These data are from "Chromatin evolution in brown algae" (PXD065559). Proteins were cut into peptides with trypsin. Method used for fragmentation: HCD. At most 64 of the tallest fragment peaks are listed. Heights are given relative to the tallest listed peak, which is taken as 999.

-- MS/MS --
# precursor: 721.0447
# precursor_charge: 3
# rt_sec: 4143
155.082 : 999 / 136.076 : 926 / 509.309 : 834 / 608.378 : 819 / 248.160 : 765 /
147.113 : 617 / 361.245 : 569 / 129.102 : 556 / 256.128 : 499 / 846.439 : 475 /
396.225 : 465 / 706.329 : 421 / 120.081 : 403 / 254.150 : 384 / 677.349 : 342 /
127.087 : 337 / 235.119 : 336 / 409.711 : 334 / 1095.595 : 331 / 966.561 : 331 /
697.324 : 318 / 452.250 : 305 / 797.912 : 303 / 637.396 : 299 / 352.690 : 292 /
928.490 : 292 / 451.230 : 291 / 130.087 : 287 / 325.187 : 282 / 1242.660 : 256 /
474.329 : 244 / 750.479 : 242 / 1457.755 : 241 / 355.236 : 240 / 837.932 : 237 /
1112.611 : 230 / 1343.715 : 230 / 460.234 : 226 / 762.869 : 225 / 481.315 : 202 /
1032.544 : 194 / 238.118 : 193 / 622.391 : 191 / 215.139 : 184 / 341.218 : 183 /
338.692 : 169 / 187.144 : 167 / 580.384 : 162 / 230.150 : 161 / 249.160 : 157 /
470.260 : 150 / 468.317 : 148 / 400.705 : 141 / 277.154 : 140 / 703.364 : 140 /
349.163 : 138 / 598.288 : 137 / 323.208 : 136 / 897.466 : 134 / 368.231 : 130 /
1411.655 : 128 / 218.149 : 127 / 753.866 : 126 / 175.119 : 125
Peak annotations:
- y(1), 147.113
- y(2), 248.160
- y(3), 361.245
- y(4), 474.329
- y(5), 637.396
- y(6), 750.479
- y(8), 966.561
- y(9), 1095.595
- y(10), 1242.660
- y(11), 1343.715
- y(12), 1457.755
- y(13)(2+), 797.912
- y(14)(2+), 846.439
- y(18)(2+), 1032.544
- b(2), 155.082
- b(3), 256.128
- b(5), 470.260
- b(7)(2+), 352.690
- b(8)(2+), 409.711
- b(9)(2+), 460.234
- b(11)(2+), 598.288
- b(13), 1411.655
- b(13)(2+), 706.329
- b(14)(2+), 762.869
- y(1)-H2O, 129.102
- y(1)-NH3, 130.087
- y(2)-H2O, 230.150
- y(14)-NH3(2+), 837.932
- b(3)-H2O, 238.118
- b(5)-H2O, 452.250
- b(8)-H2O(2+), 400.705
- b(9)-H2O(2+), 451.230
- b(13)-H2O(2+), 697.324
- b(14)-H2O(2+), 753.866
- a(2), 127.087
- internal TI-CO, 187.144
- internal TI, 215.139
- internal PH, 235.119
- internal LY-CO, 249.160
- internal LY, 277.154
- internal PHN, 349.163
- Imm-F, 120.081
- Imm-Y, 136.076
Top hit: PGTITPHNTFESELYILTK
ID confidence: 99%
Modified residues: none; Molecular formula: C99H153N23O31; Calculated mass: 2160.1103 Da; Error: +0.9 ppm; Intensity explained: 71%; Precursor neutral mass: 2160.112 Da; Order not fixed by the main ion series: I4-T5, S12-E13